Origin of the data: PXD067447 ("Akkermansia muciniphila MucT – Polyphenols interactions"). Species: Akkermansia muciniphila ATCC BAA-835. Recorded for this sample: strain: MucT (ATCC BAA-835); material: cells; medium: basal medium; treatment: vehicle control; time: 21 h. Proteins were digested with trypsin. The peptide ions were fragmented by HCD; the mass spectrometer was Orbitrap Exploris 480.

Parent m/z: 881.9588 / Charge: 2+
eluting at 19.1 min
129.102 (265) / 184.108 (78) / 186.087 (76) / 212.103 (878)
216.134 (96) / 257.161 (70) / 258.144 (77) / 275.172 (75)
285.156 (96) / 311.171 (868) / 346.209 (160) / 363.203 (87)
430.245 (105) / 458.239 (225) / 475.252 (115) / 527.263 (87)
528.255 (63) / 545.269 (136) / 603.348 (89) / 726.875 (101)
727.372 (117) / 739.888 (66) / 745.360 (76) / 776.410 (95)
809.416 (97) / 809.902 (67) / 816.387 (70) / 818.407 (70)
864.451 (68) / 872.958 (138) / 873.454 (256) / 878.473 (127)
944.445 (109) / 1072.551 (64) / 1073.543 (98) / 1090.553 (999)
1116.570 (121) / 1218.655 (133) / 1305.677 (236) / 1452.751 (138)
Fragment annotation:
275.17  y2
346.21  y3
475.25  y4
603.35  y5
878.47  y7
1090.55  y9
1218.66  y10
1305.68  y11
1452.75  y12
726.88  y12 2+
776.41  y13 2+
212.10  b2
311.17  b3
458.24  b4
545.27  b5
129.10  y1-H2O
257.16  y2-H2O
258.14  y2-NH3
1072.55  y9-H2O
527.26  b5-H2O
184.11  a2
430.25  a4
872.96  precursor-H2O 2+
873.45  precursor-NH3 2+
216.13  int(SK)
363.20  int(FSK)
727.37  y12 2+ iso1
Match: [+26.0157]-ANVFSKPDFQKEAQK (highly likely, 85%)
Source protein: Thioredoxin domain (Amuc_0147, B2ULU7) | Residues: 59-73 | Order not shown by the fragments: A1-N2, P7-D8, F9-Q10, Q14-K15